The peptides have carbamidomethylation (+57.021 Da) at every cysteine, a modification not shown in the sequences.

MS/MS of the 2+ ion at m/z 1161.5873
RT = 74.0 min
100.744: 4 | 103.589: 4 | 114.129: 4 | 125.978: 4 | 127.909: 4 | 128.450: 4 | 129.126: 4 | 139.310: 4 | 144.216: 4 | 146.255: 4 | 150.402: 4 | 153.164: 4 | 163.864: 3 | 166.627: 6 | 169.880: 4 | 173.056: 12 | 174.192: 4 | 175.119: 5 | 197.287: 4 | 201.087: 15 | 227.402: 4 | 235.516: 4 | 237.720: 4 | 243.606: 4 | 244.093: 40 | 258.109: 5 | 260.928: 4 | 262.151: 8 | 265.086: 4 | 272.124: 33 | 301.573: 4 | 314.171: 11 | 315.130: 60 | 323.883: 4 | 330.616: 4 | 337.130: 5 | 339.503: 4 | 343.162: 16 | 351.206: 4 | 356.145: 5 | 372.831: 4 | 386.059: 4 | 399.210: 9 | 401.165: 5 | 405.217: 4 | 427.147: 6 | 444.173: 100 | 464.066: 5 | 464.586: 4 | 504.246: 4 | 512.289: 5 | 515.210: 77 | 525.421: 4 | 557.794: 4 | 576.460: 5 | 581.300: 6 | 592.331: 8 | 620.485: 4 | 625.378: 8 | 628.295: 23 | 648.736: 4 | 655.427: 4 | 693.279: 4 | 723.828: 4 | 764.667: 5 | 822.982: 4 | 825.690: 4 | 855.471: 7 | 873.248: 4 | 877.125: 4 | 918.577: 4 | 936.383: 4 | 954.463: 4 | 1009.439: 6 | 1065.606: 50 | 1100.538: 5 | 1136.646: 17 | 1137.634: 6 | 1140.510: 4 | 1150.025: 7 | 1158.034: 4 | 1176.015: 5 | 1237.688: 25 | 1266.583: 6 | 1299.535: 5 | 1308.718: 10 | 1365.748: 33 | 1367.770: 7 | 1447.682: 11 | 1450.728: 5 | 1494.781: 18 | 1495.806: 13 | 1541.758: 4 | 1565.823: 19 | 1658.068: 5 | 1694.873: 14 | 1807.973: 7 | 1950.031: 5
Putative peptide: (+43.01)-EAAEAIEAEGATAPLTELLHSR
Probability: 99%
PTMs: carbamylation on the N-terminus
Calculated monoisotopic mass: 2321.1499 Da
Bond coverage: 19 of 21
Protein: Catenin beta-1 (CTNNB1, P35222)
Species: Homo sapiens
Order not fixed by the main ion series: P14-L15, T16-E17
Assignments: 175.12 y1+ | 262.15 y2+ | 399.21 y3+ | 512.29 y4+ | 625.38 y5+ | 855.47 y7+ | 1065.61 y9+ | 1136.65 y10+ | 1237.69 y11+ | 1308.72 y12+ | 1365.75 y13+ | 1494.78 y14+ | 1565.82 y15+ | 1694.87 y16+ | 173.06 b1+ | 244.09 b2+ | 315.13 b3+ | 444.17 b4+ | 515.21 b5+ | 628.30 b6+ | 201.09 internal-AE | 258.11 internal-AEG | 272.12 internal-AAE | 314.17 internal-EAI | 343.16 internal-AAEA

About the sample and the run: The sample under study is from Homo sapiens. Recorded for this sample: clinical group: histologically normal; time: adult; material: heart; extract: basic reversed-phase peptide fractionation; method: basic reversed-phase fractionation, LTQ Orbitrap Velos; fraction: 07. Enzymatic digestion was performed using trypsin. Precursors were fragmented using HCD.